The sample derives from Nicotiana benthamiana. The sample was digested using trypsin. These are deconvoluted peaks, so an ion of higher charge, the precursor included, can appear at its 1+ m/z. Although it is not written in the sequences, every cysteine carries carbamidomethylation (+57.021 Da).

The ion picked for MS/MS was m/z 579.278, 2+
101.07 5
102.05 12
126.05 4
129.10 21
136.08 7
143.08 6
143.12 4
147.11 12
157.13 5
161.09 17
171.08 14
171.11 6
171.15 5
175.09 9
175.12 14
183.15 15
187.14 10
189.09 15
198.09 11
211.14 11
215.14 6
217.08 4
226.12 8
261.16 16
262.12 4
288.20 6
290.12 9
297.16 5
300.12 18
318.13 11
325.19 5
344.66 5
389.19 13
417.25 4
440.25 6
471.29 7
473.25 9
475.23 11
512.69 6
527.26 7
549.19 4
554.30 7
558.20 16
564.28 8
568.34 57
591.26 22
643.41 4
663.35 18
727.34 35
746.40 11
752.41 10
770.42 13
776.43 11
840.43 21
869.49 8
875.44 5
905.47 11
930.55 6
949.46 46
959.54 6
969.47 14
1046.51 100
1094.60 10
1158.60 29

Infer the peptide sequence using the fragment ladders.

The 2+ precursor ion, m/z 579.278, has neutral mass 1156.541 Da.

Start at 19.018 (water plus a proton) and follow the y series from the C-terminus:
y1 175.12: +156.10 = R
y2 288.20: +113.08 = L/I
y3 417.25: +129.05 = E
y4 564.28: +147.03 = M(+15.99)
y5 727.34: +163.06 = Y
y6 840.43: +113.09 = L/I
y7 969.47: +129.04 = E
Difference between MH+ and the last y ion: 188.08 = a gap (could be G + M, or S + T, in either order)

b ions: N-terminus first, starting mass one proton (1.007):
b2 189.09: +188.08 = a gap (could be S + T, in either order)
b3 318.13: +129.04 = E

So far the sequence reads <gap 188.08>ELYM[+15.9949]ELR, with masses in place of the unread parts. Mass does not tell L from I, so L stands for either.

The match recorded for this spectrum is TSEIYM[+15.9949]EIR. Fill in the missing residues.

188.08 Da is TS, whose residues add up to 188.080.
Its calculated mass is 1156.543 Da, and the precursor gives 1156.541.

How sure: 99%
Interpreted peaks: 102.05 -> Imm-E, 136.08 -> Imm-Y, 161.09 -> a2, 171.08 -> b2-H2O, 175.12 -> y1, 189.09 -> b2, 288.20 -> y2, 300.12 -> b3-H2O, 318.13 -> b3, 417.25 -> y3, 564.28 -> y4, 663.35 -> y5-CH4SO, 727.34 -> y5, 776.43 -> y6-CH4SO, 840.43 -> y6, 905.47 -> y7-CH4SO, 969.47 -> y7